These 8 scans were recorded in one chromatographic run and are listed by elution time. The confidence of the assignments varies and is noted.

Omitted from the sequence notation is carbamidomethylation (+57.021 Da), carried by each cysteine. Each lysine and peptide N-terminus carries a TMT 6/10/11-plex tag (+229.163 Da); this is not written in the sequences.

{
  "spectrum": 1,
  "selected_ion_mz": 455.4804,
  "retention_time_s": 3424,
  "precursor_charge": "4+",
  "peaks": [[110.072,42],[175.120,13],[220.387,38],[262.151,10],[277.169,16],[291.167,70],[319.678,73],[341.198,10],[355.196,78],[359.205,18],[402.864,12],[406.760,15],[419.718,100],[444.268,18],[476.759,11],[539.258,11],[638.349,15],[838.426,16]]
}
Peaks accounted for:
  175.120 y1
  262.151 y2
  359.205 y3
  444.268 b2
  291.167 b3^2
  638.349 b4
  319.678 b4^2
  355.196 b5^2
  838.426 b6
  419.718 b6^2
  341.198 y3-H2O
  110.072 H immonium
Suggested sequence: VDHGAEIITQS[Phospho]PSR
How sure: 85%
Other possibilities: VDHGAEIIT[Phospho]QSPSR (15%)
The doubt is over which residue is modified.
Elemental formula: C71[13C]4H125N21[15N]O28P
Precursor mass error: +2.7 ppm
Precursor neutral mass: 1817.892 Da

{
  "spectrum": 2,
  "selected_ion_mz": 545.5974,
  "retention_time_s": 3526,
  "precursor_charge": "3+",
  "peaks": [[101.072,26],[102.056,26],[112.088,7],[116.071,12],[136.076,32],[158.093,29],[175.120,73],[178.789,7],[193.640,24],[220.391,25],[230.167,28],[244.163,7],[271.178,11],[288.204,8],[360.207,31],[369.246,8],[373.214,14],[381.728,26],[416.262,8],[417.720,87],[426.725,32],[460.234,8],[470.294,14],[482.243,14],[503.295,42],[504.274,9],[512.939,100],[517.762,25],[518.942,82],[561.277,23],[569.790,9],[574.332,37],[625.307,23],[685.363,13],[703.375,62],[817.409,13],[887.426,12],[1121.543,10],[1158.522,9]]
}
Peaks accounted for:
  175.120 y1
  288.204 y2
  416.262 y3
  503.295 y4
  574.332 y5
  703.375 y6
  193.640 b1^2
  244.163 b2^2
  158.093 y1-NH3
  271.178 y2-NH3
  685.363 y6-H2O
  887.426 y8-H3PO4
  470.294 b2-NH3
  360.207 b4-H3PO4^2
  417.720 b5-H3PO4^2
  482.243 b6-H3PO4^2
  517.762 b7-H3PO4^2
  1121.543 b8-H3PO4
  561.277 b8-H3PO4^2
  625.307 b9-H3PO4^2
  512.939 p-H3PO4^3
  101.072 Q immonium
  102.056 E immonium
  112.088 R-NH3 immonium
  136.076 Y immonium
Suggested sequence: RTYS[Phospho]DEASQLR
How sure: 99%
Elemental formula: C62[13C]4H109N19[15N]O26P
Precursor mass error: +2.4 ppm
Precursor neutral mass: 1633.770 Da

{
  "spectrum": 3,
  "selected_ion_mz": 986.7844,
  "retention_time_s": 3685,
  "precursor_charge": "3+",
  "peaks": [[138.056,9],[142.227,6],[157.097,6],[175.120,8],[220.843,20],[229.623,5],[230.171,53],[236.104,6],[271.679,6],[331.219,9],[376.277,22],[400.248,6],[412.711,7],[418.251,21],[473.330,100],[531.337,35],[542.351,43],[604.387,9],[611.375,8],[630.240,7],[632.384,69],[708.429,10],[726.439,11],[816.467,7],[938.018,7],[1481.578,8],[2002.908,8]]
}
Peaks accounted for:
  376.277 y1
  473.330 y2
  412.711 y5^2
  331.219 b1
  418.251 b2
  531.337 b3
  632.384 b4
  816.467 b6
  542.351 y3-H3PO4
  271.679 y3-H3PO4^2
  726.439 y5-H3PO4
  604.387 a4
  630.240 internal PSSQDD
  230.171 cleaved tag
Suggested sequence: TSLTPSSQDDSNQEDDGQPSS[Phospho]PK
How sure: 90%
Elemental formula: C111[13C]8H191N30[15N]2O53P
Precursor mass error: +4.5 ppm
Precursor neutral mass: 2957.331 Da

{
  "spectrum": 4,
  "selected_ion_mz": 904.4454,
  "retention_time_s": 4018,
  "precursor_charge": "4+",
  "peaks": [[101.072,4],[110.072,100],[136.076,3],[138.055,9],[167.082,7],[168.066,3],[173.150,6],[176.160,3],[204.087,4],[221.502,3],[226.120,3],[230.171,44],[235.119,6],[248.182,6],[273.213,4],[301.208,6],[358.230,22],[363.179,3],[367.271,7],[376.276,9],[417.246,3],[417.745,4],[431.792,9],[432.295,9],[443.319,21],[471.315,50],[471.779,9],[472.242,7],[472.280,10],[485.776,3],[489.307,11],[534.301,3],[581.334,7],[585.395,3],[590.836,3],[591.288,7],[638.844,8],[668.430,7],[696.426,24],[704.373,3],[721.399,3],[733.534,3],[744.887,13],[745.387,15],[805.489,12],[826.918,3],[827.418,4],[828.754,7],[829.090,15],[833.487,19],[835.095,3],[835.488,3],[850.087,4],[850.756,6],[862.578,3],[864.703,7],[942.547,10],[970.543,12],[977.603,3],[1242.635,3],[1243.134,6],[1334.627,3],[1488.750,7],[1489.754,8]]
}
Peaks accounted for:
  376.276 y1
  733.534 y2
  367.271 y2^2
  862.578 y3
  431.792 y3^2
  977.603 y4
  489.307 y4^2
  301.208 b1
  358.230 b2
  471.315 b3
  696.426 b5
  833.487 b6
  417.246 b6^2
  970.543 b7
  485.776 b7^2
  534.301 b8^2
  581.334 y6-H3PO4^2
  638.844 y7-H3PO4^2
  1488.750 y9-H3PO4
  744.887 y9-H3PO4^2
  273.213 a1
  443.319 a3
  668.430 a5
  805.489 a6
  942.547 a7
  226.120 internal PQ
  235.119 internal HP
  363.179 internal PQH
  101.072 Q immonium
  110.072 H immonium
  136.076 Y immonium
  230.171 cleaved tag
  432.295 y3^2 M+1
  745.387 y9-H3PO4^2 M+1
  1489.754 y9-H3PO4 M+1
Suggested sequence: AGIPQHHPPM[Oxidation]AQNLQYPDDS[Phospho]DDEKK
How sure: 99%
Elemental formula: C145[13C]12H244N38[15N]3O52PS
Precursor mass error: +1.2 ppm
Precursor neutral mass: 3613.752 Da

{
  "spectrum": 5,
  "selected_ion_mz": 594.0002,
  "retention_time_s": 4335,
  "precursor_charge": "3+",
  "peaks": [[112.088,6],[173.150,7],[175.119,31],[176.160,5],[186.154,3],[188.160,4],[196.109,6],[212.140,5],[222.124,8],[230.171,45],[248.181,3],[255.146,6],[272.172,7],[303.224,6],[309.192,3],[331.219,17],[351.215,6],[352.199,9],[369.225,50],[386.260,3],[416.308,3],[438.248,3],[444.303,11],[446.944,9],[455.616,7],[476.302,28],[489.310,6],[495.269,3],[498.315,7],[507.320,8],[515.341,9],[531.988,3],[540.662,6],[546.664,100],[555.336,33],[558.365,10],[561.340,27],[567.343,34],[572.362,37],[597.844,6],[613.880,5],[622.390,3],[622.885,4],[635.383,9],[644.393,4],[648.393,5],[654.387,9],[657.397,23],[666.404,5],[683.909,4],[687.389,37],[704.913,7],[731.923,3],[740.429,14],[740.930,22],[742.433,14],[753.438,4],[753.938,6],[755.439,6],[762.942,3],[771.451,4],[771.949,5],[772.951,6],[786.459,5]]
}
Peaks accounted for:
  175.119 y1
  272.172 y2
  369.225 y3
  331.219 b1
  444.303 b2
  515.341 b3
  572.362 b4
  687.389 b5
  786.459 b6
  622.885 b8^2
  255.146 y2-NH3
  351.215 y3-H2O
  352.199 y3-NH3
  438.248 y4-H3PO4
  498.315 y7-H3PO4^2
  613.880 b8-H2O^2
  657.397 b9-H3PO4^2
  303.224 a1
  416.308 a2
  561.340 p-H3PO4^3
  112.088 R-NH3 immonium
  230.171 cleaved tag
Suggested sequence: TLAGDVKTS[Phospho]PPR
How sure: 95%
Other possibilities: TLAGDVKT[Phospho]SPPR (5%)
The doubt is over which residue is modified.
Elemental formula: C69[13C]8H133N18[15N]2O25P
Precursor mass error: +5.1 ppm
Precursor neutral mass: 1778.979 Da

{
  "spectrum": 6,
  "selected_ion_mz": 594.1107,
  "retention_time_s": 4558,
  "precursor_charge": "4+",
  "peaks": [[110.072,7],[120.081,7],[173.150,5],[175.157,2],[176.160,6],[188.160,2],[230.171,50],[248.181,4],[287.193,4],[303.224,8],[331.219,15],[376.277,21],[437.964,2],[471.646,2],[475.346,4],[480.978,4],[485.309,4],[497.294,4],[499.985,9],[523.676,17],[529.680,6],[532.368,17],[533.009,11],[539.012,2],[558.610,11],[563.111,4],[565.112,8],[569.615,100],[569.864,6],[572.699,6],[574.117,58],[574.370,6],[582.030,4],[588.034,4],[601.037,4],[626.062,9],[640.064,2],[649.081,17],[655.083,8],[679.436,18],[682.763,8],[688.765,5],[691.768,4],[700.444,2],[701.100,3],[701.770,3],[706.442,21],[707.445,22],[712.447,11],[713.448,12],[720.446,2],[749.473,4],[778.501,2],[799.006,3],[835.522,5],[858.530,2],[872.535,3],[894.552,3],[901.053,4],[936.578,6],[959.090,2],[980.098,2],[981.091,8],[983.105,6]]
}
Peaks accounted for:
  376.277 y1
  475.346 y2
  532.368 y3
  679.436 y4
  778.501 y5
  835.522 y6
  936.578 y7
  331.219 b1
  497.294 b3-H3PO4
  749.473 b8-H3PO4^2
  799.006 b9-H3PO4^2
  872.535 b10-H3PO4^2
  901.053 b11-H3PO4^2
  303.224 a1
  569.615 p-H3PO4^4
  120.081 F immonium
  230.171 cleaved tag
  569.864 p-H3PO4^4 M+1
Suggested sequence: TPS[Phospho]KKQTGVFGVK
How sure: 95%
Elemental formula: C94[13C]16H186N21[15N]4O29P
Precursor mass error: +5.6 ppm
Precursor neutral mass: 2372.414 Da

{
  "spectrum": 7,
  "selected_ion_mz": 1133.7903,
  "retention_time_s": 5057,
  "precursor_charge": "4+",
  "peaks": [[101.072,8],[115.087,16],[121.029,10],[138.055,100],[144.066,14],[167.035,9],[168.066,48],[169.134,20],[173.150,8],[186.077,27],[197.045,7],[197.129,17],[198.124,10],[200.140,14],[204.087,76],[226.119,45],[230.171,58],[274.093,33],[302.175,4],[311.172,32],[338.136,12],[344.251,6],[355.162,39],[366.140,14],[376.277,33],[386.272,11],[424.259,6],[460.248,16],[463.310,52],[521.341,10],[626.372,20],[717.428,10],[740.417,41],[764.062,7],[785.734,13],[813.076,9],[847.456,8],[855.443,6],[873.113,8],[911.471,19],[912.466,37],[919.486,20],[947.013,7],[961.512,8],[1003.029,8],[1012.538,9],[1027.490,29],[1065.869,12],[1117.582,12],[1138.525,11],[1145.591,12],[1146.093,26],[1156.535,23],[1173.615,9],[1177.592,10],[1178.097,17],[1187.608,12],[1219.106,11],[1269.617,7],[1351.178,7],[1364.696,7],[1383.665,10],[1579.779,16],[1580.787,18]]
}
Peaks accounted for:
  376.277 y1
  463.310 y2
  626.372 y3
  740.417 y4
  855.443 y5
  912.466 y6
  1027.490 y7
  1156.535 y8
  1269.617 y9
  1383.665 y10
  1579.779 y12
  386.272 b1
  1138.525 y8-H2O
  717.428 b4-H3PO4
  919.486 b6-H3PO4
  460.248 b6-H3PO4^2
  911.471 b12-H3PO4^2
  1177.592 b17-H3PO4^2
  521.341 a2
  311.172 internal PVN
  355.162 internal PQE
  424.259 internal PVNI
  101.072 Q immonium
  230.171 cleaved tag
  1178.097 b17-H3PO4^2 M+1
  1580.787 y12 M+1
Suggested sequence: RYVS[Phospho]SDGTEKEEVTM[Oxidation]QGM[Oxidation]PQEPVNIEDGDNYSK
How sure: 55%
Other possibilities: RYVSS[Phospho]DGTEKEEVTM[Oxidation]QGM[Oxidation]PQEPVNIEDGDNYSK (45%)
The doubt is over which residue is modified.
Precursor neutral mass: 4531.132 Da

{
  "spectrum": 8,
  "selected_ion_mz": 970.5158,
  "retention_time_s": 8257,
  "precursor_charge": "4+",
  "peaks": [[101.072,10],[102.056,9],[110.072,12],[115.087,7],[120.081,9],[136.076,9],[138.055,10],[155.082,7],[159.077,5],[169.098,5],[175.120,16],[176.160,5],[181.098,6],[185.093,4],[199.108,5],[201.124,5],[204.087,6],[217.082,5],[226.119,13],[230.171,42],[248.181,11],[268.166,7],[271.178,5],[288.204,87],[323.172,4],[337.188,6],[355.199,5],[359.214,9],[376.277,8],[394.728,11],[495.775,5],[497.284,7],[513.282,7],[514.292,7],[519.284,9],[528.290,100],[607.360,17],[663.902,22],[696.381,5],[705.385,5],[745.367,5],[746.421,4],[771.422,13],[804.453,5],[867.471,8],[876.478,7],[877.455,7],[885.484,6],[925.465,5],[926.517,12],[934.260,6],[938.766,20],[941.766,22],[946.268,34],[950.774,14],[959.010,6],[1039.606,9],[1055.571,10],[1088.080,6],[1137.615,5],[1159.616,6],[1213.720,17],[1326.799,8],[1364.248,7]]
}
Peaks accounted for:
  175.120 y1
  288.204 y2
  1213.720 y8
  607.360 y8^2
  1326.799 y9
  663.902 y9^2
  959.010 y15^2
  696.381 y17^3
  359.214 b1
  394.728 b5^2
  925.465 b16^2
  1159.616 b29^3
  271.178 y2-NH3
  771.422 b5-NH3
  1055.571 b8-H3PO4
  528.290 b8-H3PO4^2
  705.385 b12-H3PO4^2
  745.367 b12-H2O^2
  804.453 b14-H3PO4^2
  876.478 b16-H3PO4^2
  155.082 internal PG
  159.077 internal SA
  185.093 internal PS
  201.124 internal LS
  217.082 internal SE
  268.166 internal PGL
  355.199 internal PGLS
  926.517 internal PNKIED
  102.056 E immonium
  230.171 cleaved tag
Suggested sequence: EVSSRPST[Phospho]PGLSVVSGISATSEDIPNKIEDLR
How sure: 75%
Other possibilities: EVSSRPS[Phospho]TPGLSVVSGISATSEDIPNKIEDLR (15%)
The doubt is over which residue is modified.
Precursor neutral mass: 3878.034 Da

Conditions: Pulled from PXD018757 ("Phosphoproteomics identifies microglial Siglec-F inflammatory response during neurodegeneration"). Sample from Mus musculus. Sample conditions: method: TMT labelled, phosphopeptide enrichment, LC-MS/MS. enzyme=trypsin. Fragmentation type: HCD.